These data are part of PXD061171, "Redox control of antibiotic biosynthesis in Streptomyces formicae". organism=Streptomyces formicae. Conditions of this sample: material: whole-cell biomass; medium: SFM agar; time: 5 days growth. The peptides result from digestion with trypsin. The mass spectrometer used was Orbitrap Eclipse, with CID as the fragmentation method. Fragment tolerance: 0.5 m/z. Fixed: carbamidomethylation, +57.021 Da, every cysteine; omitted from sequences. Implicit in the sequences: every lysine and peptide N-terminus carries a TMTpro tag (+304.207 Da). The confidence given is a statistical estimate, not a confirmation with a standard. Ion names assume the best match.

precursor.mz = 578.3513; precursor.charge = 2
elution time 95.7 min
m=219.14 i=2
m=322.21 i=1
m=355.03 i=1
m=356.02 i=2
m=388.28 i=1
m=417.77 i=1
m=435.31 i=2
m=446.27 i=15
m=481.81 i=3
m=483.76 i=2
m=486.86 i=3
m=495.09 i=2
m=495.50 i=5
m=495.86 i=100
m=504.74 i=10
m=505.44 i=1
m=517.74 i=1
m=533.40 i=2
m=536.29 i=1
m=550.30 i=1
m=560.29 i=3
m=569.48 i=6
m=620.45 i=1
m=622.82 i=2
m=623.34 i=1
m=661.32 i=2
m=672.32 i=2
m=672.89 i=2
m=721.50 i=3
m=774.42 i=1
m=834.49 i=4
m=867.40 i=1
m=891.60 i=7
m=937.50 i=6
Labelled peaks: 322.21 y3 +GVF, 721.50 b4, 834.49 b5 +I, 891.60 b6 +G, 569.48 p-H2O(2+)
Sequence: TTLTIGVF, 0.85; else something unlisted, 0.15
Modifications: only the fixed ones
Elemental formula: C48[13C]7H91N9[15N]2O15
Calculated monoisotopic mass: 1154.6872 Da
Error: +0.8 ppm
Matched intensity: 11%
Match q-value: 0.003
Source protein: Putative sugar binding secreted protein (KY5_2940, A0A291Q8S2)
Peptide ends: one end was not made by the enzyme
Order taken from the database: T1-T4, V7-F8